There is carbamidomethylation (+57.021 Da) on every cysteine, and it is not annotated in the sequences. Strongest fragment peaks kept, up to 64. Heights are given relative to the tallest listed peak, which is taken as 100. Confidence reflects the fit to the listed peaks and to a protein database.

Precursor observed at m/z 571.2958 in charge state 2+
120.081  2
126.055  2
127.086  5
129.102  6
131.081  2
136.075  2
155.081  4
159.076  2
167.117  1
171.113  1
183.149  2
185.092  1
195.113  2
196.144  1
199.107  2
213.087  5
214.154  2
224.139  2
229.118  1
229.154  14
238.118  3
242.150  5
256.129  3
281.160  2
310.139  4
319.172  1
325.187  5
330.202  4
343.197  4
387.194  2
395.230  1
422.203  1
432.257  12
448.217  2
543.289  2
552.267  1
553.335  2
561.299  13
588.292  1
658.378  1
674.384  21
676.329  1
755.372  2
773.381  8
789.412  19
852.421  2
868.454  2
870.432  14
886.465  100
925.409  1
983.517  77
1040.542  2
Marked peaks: {"127.09": "int(GP-CO)", "131.08": "a2", "155.08": "int(GP)", "159.08": "b2", "167.12": "int(PP-CO)", "185.09": "int(PD-CO)", "195.11": "int(PP)", "213.09": "int(PD)", "229.12": "int(DL)", "238.12": "b3-H2O", "256.13": "b3", "310.14": "int(PPD)", "432.26": "y4", "543.29": "y5-H2O", "552.27": "int(PPDLE)", "561.30": "y5", "674.38": "y6", "789.41": "y7", "868.45": "y8-H2O", "886.47": "y8", "983.52": "y9", "1040.54": "y10"}
Call: TGPPDLEGSRL
Match confidence: 0.99
Modifications: none; Mass error: -0.4 ppm; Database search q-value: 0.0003; Protein: Probable delta-1-pyrroline-5-carboxylate synthase (alh-13, P54889); Protein's organism: Caenorhabditis elegans; Observed mass: 1140.577 Da; Residues the ladder does not order: G8-L11

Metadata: Sample species: Caenorhabditis elegans. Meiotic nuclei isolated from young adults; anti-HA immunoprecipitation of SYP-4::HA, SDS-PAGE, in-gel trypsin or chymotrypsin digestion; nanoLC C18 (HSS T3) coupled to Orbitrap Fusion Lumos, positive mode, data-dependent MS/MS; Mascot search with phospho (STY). Experimental condition: strain: syp-4::ha(ie29); gfp::cosa-1(meIs8); genotype: HA-tagged SYP-4, GFP-tagged COSA-1; material: meiotic nuclei from germline; time: young adult (48 hours after L1); medium: peptone-enriched nematode growth medium with E. coli OP50; treatment: bait: anti-HA antibody (SYP-4::HA); extract: anti-HA immunoprecipitation, in-gel digestion. Digestion enzyme: chymotrypsin.